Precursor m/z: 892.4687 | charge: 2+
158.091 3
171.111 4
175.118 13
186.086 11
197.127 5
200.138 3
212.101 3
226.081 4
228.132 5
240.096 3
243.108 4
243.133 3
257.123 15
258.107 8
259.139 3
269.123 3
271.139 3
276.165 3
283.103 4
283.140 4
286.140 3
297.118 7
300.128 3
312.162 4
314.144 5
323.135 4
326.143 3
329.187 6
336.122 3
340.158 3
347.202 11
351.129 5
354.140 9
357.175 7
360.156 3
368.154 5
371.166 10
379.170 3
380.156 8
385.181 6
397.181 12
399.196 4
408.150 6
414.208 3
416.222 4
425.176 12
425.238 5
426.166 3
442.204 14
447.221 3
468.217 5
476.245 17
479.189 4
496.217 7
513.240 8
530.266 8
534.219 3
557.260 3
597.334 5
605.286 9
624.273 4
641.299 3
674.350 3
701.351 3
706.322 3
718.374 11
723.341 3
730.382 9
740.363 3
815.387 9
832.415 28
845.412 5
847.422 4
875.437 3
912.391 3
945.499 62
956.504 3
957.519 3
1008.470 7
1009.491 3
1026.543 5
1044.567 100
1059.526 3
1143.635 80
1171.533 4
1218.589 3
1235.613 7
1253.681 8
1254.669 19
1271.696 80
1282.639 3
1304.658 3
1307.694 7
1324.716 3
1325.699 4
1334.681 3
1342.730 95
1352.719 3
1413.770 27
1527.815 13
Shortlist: {"AGQNAAQVVLNLEEATR": "99%"}
Modified residues: none | Chemical formula: C74H126N24O27 | Calculated mass: 1782.9224 Da | Precursor mass error: +0.2 ppm | Intensity explained: 76% | Bond coverage: 14 of 16 | Peptide ends: one end was not made by the enzyme
Peak assignments: 158.091 y1-NH3; 175.118 y1; 186.086 int(GQ); 200.138 int(QV-CO); 228.132 int(QV); 240.096 b3-NH3; 243.108 int(QN); 243.133 int(LE); 257.123 b3; 259.139 y2-NH3; 271.139 int(AAQ); 276.165 y2; 300.128 int(GQN); 314.144 int(QNA); 347.202 y3; 354.140 b4-NH3; 357.175 int(NLE); 371.166 b4; 385.181 int(QNAA); 414.208 a5; 425.176 b5-NH3; 442.204 b5; 476.245 y4; 496.217 b6-NH3; 513.240 b6; 605.286 y5; 624.273 b7-NH3; 641.299 b7; 701.351 y6-NH3; 718.374 y6; 723.341 b8-NH3; 740.363 b8; 815.387 y7-NH3; 832.415 y7; 945.499 y8; 1026.543 y9-H2O; 1044.567 y9; 1143.635 y10; 1253.681 y11-H2O; 1254.669 y11-NH3; 1271.696 y11; 1324.716 y12-H2O; 1325.699 y12-NH3; 1342.730 y12; 1413.770 y13; 1527.815 y14

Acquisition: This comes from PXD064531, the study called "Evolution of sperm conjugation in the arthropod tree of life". Conditions of this sample: organism: Cuerna striata; material: spermatostyles (pooled from several males); extract: SDS-PAGE gel slice, in-gel tryptic digest; fraction: gel slice 3. The digesting enzyme was trypsin. Spectra from Orbitrap Fusion Lumos.